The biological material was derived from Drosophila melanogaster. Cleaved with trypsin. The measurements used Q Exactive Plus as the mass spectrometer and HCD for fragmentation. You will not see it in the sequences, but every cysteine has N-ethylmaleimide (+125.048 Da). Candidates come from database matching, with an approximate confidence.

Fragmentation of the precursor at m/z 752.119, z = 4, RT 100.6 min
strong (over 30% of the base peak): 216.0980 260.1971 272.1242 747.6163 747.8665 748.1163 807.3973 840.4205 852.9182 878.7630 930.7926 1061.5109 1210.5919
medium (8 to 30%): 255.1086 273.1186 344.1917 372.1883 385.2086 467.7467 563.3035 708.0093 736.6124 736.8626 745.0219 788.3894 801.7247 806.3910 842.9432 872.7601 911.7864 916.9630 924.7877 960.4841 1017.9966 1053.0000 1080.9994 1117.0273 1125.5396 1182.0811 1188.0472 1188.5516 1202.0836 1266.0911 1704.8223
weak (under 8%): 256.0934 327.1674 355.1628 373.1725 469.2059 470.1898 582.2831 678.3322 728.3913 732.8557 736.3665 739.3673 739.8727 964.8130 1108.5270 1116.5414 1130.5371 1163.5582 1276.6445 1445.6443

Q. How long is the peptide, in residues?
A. 28 residues long.

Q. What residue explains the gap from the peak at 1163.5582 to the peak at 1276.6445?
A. Observed 113.0863, residue mass 113.0841, matched to leucine or isoleucine (L/I).

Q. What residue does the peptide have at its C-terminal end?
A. Lysine, written K.

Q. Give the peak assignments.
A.
260.1971,y2+
563.3035,y5+
678.3322,y6+
806.3910,y7+
467.7467,y8++
1163.5582,y10+
582.2831,y10++
1276.6445,y11+
739.8727,y13++
1704.8223,y15+
852.9182,y15++
916.9630,y16++
960.4841,y17++
1017.9966,y18++
1061.5109,y19++
708.0093,y19+++
1125.5396,y20++
1182.0811,y21++
788.3894,y21+++
1210.5919,y22++
807.3973,y22+++
840.4205,y23+++
878.7630,y24+++
911.7864,y25+++
930.7926,y26+++
216.0980,b2+
273.1186,b3+
372.1883,b4+
1053.0000,y19-NH3++
1116.5414,y20-H2O++
1117.0273,y20-NH3++
1202.0836,y22-NH3++
255.1086,b3-H2O+
256.0934,b3-NH3+
355.1628,b4-NH3+
469.2059,b5-H2O+
470.1898,b5-NH3+
739.3673,b8-NH3+
344.1917,a4+
747.6163,prec-H2O++++
747.8665,prec-NH3++++
272.1242,int GVD
373.1725,int TGVD
385.2086,int DVGL
748.1163,prec-NH3++++ iso1

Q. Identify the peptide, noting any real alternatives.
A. NTGVDVGLQSDSKPETTLNDKQDSTDLK (99%)

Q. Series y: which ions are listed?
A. y2, y5, y6, y7, y8, y10, y11, y13, y15, y16, y17, y18, y19, y20, y21, y22, y23, y24, y25 and y26.

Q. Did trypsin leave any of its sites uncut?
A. After K21; 1 in total.

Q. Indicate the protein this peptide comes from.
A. Eukaryotic translation initiation factor 4G1, isoform B (eIF4G1, A8DZ29), residues 818 to 845.